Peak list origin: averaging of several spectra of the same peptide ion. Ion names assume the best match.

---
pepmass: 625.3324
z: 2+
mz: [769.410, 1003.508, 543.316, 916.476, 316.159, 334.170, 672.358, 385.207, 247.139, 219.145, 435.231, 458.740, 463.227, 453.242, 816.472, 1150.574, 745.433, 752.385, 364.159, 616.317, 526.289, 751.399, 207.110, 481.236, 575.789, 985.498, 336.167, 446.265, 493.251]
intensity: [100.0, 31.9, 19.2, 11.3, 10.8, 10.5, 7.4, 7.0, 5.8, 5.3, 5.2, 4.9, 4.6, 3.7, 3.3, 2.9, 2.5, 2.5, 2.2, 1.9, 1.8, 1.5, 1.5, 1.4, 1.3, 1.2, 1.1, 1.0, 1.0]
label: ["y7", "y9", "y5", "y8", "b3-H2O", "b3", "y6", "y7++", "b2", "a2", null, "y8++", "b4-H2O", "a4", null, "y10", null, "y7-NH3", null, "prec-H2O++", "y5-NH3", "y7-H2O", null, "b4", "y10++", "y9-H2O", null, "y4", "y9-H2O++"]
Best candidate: VFSFPEPTVAR
Conf.: secure, 99%
Modifications: none
Bonds covered: 7 of 10
Order not fixed by the main ion series: T8-R11

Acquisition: Species sampled: Zea mays. Dissociation method: CID.